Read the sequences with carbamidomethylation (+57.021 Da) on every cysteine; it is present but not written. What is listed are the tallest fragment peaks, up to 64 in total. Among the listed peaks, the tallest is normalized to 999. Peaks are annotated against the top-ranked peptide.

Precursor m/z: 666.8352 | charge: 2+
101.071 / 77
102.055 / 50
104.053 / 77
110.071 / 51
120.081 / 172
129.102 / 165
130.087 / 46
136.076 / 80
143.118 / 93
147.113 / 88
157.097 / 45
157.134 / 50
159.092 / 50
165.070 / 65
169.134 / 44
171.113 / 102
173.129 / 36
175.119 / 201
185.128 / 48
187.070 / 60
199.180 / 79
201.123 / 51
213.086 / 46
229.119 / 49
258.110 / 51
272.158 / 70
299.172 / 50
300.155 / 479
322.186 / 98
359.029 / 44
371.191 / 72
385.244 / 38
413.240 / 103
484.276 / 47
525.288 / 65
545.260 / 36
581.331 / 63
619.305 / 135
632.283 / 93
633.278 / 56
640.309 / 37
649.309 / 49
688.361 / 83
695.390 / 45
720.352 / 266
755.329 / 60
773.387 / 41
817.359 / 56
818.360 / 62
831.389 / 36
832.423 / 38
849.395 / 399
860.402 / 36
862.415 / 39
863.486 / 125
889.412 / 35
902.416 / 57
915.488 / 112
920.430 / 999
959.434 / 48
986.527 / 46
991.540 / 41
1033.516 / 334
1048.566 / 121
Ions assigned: y1 175.12 | y5 619.31 | y6 720.35 | y7 849.40 | y8 920.43 | y9 1033.52 | b2 187.07 | b3 300.16 | b4 413.24 | b5 484.28 | y7-H2O 831.39 | y8-H2O 902.42 | a3 272.16 | a4 385.24 | internal IA-CO 157.13 | internal IA 185.13 | internal DI-CO 201.12 | internal DI 229.12 | E immonium 102.06
Possible identities:
1. ADIIAETSEIDR - secure, 99%
Monoisotopic mass: 1331.6569 Da
Mass error: -0.8 ppm
Intensity explained: 54%
Bonds covered: 7 of 11
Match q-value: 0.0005
Neutral mass: 1331.656 Da

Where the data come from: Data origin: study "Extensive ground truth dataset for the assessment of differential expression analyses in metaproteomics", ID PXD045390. The protease here was trypsin. Recorded with HCD fragmentation (instrument: Orbitrap Exploris 480).